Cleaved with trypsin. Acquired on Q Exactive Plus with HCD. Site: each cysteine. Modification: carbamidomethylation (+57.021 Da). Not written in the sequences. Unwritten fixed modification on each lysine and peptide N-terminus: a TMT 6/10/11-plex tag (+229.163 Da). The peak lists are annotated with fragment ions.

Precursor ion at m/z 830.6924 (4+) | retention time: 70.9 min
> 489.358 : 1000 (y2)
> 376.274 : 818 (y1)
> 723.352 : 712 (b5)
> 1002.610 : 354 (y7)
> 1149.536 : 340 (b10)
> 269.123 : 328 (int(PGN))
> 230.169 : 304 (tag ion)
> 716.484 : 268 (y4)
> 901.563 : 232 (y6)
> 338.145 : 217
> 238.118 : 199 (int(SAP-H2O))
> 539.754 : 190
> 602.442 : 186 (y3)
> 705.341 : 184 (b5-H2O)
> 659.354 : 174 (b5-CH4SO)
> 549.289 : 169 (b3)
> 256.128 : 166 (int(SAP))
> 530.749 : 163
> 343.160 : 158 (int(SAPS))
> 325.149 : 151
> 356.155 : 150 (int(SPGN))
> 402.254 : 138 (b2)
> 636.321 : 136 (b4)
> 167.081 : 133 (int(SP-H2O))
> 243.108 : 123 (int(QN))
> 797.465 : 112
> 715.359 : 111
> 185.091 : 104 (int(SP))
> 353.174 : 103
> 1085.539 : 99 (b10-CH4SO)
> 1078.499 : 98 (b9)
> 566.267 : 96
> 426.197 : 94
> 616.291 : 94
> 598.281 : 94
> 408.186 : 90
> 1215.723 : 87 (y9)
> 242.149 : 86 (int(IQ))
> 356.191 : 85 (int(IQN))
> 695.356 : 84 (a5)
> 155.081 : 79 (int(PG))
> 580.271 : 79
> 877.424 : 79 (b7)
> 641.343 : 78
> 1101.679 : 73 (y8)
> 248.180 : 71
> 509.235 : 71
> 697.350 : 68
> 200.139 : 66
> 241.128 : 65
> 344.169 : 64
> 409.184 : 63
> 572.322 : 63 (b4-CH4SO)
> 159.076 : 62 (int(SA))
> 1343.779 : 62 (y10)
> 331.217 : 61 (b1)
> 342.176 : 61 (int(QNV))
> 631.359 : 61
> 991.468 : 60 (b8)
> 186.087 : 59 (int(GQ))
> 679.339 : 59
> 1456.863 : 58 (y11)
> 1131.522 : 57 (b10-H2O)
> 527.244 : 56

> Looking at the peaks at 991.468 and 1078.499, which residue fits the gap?
Subtraction gives 87.031, which matches the residue mass of serine (S) (87.032).

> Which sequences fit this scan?
TAM[Oxidation]SSPGNSAPSASTTAVIQNVTGQNIIK [confident, 99%]

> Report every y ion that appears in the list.
y1, y2, y3, y4, y6, y7, y8, y9, y10 and y11.